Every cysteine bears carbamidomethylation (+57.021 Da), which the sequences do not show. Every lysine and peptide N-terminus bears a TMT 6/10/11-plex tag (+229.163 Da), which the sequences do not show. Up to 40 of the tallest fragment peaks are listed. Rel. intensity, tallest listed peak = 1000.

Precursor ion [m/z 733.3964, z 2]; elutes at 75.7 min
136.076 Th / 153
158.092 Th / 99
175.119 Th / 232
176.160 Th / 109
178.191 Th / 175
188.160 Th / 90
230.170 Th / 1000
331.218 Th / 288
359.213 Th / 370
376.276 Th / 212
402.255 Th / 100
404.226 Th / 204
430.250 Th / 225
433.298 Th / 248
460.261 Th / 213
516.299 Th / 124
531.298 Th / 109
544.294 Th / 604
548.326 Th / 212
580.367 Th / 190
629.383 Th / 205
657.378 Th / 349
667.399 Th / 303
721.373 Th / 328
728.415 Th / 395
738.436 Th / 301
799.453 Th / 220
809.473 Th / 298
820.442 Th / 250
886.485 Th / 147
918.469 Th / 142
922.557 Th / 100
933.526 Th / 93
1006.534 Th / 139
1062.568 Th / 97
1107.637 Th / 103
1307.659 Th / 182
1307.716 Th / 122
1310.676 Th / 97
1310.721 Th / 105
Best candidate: TEAW[+3.9949]VLETAGR
Confidence: 0.90
Calculated mass: 1464.7775 Da
Precursor error: +0.5 ppm
Share of listed intensity explained: 36%
Bond coverage: 8 of 10
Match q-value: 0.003
Protein match: Secernin-2 (SCRN2, Q96FV2)
Position in protein: 167-177
Species: Homo sapiens
Residues the ladder does not order: T8-G10
Fragment annotation: 158.09 y1-NH3, 175.12 y1, 230.17 intact tag, 331.22 b1, 404.23 y4, 460.26 b2, 531.30 b3, 721.37 b4, 820.44 b5, 918.47 y8-NH3, 933.53 b6, 1006.53 y9, 1062.57 b7

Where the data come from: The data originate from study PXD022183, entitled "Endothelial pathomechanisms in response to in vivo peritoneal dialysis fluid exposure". The sample under study is from Homo sapiens. The protease used was trypsin. Precursors were fragmented using HCD; instrument: Q Exactive.